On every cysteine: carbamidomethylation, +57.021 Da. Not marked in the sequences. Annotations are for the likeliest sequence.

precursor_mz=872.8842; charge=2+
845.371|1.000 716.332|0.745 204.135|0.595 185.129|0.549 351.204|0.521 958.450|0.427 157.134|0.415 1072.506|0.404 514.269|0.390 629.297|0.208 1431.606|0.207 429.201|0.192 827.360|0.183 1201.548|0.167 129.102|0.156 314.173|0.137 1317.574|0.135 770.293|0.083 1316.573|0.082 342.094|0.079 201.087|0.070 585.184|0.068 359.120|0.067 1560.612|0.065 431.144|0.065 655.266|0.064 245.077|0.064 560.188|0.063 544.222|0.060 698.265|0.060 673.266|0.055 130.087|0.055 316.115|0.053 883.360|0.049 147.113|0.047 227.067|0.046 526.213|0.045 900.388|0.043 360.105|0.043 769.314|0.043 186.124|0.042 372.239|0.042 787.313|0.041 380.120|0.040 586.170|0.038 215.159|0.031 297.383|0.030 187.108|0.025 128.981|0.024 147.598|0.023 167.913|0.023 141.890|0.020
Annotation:
m/z 147.11: y1
m/z 204.14: y2
m/z 351.20: y3
m/z 514.27: y4
m/z 629.30: y5
m/z 716.33: y6
m/z 845.37: y7
m/z 958.45: y8
m/z 1072.51: y9
m/z 1201.55: y10
m/z 1316.57: y11
m/z 1431.61: y12
m/z 1560.61: y13
m/z 185.13: b2
m/z 314.17: b3
m/z 429.20: b4
m/z 544.22: b5
m/z 673.27: b6
m/z 787.31: b7
m/z 900.39: b8
m/z 129.10: y1-18
m/z 130.09: y1-17
m/z 186.12: y2-18
m/z 187.11: y2-17
m/z 827.36: y7-18
m/z 526.21: b5-18
m/z 655.27: b6-18
m/z 769.31: b7-18
m/z 770.29: b7-17
m/z 883.36: b8-17
m/z 157.13: a2
m/z 201.09: int(AE)
m/z 227.07: int(ED-18)
m/z 245.08: int(ED)
m/z 316.12: int(AED)
m/z 342.09: int(EDD-18)
m/z 359.12: int(DEN)
m/z 360.11: int(EDD)
m/z 431.14: int(AEDD)
Proposed peptide: IAEDDENLESDYFGK (confidence 0.99)
Mods: none
Elemental formula: C75H109N17O31
Mass error: +3.6 ppm
Intensity explained: 93%
Bond coverage: 13 of 14
Organism: Homo sapiens
Observed mass: 1743.754 Da

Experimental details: Species sampled: Homo sapiens. Ion dissociation was performed by HCD.